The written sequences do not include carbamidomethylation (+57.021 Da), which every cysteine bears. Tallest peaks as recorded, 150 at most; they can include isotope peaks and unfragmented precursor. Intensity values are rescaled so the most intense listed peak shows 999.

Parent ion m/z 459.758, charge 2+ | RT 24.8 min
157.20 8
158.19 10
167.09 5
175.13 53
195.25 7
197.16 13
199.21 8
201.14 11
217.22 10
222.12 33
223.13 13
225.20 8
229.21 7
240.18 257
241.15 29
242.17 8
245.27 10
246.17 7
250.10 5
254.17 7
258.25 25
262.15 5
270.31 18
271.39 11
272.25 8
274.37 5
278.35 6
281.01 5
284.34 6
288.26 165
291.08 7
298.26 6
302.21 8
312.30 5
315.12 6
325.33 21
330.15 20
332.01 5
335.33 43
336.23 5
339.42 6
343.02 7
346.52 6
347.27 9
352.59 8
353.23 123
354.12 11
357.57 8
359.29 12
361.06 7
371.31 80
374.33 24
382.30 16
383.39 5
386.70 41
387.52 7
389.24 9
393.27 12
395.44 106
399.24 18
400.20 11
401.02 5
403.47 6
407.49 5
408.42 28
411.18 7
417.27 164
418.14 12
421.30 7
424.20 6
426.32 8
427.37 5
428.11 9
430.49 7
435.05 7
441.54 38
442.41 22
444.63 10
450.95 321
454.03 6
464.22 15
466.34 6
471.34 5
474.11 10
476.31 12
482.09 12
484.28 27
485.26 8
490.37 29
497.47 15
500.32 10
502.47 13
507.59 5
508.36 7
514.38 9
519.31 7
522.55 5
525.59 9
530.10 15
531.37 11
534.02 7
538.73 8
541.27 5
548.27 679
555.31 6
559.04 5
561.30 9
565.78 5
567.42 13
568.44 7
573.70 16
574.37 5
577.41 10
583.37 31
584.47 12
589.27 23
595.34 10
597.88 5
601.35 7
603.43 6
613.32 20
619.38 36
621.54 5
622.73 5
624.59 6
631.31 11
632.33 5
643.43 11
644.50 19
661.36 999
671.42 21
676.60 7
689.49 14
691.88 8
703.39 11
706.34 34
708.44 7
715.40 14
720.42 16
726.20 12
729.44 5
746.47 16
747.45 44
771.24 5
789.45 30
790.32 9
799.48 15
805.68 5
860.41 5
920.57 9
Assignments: 175.13 y1 | 288.26 y2 | 417.27 y3 | 548.27 y4 | 661.36 y5 | 789.45 y6 | 395.44 y6(2+) | 258.25 b2 | 371.31 b3 | 240.18 b2-H2O | 353.23 b3-H2O | 484.28 b4-H2O | 450.95 parent-H2O(2+) | 354.12 b3-H2O 13C | 418.14 y3 13C | 485.26 b4-H2O 13C | 790.32 y6 13C
Proposed sequence: EKIMEIR (99%)
Modified residues: none
Calculated mass: 917.5004 Da
Backbone bonds with an ion: 6 of 6
Order not fixed by the main ion series: none

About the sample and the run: The study cultivates the Antarctic nanohaloarchaeon Candidatus Nanohaloarchaeum antarcticus and shows it depends on the haloarchaeal host Halorubrum lacusprofundi. Proteomics of an enrichment co-culture rich in the nanohaloarchaeon assessed its metabolic pathways and the very large SPEARE protein. Protein from one culture was separated by gel electrophoresis into molecular-weight slices, and each slice was analysed. Protease used: trypsin. Instrument: Orbitrap Fusion Lumos. MS2 resolution: low (0.5 m/z tolerance).